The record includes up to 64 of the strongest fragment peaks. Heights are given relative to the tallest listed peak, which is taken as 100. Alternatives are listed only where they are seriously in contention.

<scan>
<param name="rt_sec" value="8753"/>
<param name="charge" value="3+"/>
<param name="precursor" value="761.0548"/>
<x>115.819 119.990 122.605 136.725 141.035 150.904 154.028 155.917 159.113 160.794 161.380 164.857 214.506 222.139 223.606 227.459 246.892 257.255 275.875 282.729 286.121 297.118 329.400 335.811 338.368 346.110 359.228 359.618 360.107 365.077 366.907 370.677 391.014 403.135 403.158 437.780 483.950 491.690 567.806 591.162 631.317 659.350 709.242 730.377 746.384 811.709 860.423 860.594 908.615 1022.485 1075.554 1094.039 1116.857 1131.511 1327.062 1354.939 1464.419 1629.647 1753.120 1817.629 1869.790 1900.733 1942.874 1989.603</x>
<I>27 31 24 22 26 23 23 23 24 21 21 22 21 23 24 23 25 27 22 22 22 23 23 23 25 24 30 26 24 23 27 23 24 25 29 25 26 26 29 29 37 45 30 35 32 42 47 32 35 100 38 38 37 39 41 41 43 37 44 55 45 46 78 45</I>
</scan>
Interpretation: ADK[TMT6plex]DSLESALYEVQEQAR
How sure: 85%
Molecular formula: C94[13C]4H158N25[15N]O36 | Precursor mass error: -0.5 ppm | Share of listed intensity explained: 16% | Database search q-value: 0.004 | Source protein: Rootletin (MGAL_10B030738, A0A8B6DTX0) | Residues the ladder does not order: A1-D4, L6-S8, A9-L10, Y11-E12, Q14-R18
What each peak is: 631.317 y5, 730.377 y6, 1022.485 y8, 659.350 b4, 746.384 b5, 1075.554 b8, 860.423 y15-18^2

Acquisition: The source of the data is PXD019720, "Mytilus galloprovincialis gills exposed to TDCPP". Organism(s): Mytilus galloprovincialis. Recorded for this sample: run type: fraction series; material: gills; mixed conditions: control, solvent control (acetone) and TDCPP 10 µg/L at 7 and 28 days; extract: high pH reversed-phase peptide fraction; fraction: fraction 2. Proteins were digested with trypsin. Instrument for these spectra: LTQ Orbitrap Elite.